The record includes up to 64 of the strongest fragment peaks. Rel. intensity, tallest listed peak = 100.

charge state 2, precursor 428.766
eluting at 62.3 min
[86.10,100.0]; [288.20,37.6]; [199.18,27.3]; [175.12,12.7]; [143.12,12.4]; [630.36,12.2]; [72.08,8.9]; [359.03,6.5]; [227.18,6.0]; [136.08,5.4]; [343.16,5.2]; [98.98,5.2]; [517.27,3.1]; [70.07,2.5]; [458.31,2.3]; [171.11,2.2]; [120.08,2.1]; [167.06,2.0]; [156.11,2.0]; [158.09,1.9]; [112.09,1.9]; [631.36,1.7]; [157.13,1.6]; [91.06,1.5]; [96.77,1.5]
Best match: LLLNDLR, probability 0.95
Chemical formula: C38H69N11O11 | Share of listed intensity explained: 78%
Labelled peaks:
- 86.10: imm. L/I
- 112.09: imm. R-NH3
- 158.09: y1-NH3
- 175.12: y1
- 199.18: a2
- 227.18: b2
- 288.20: y2
- 343.16: internal LND
- 517.27: y4
- 630.36: y5

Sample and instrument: In terms of species, the sample is from Microbacterium sp. LEw-1055. Sample details: strain: Viu22. Enzymatic digestion was performed using trypsin. Instrument: Q Exactive HF.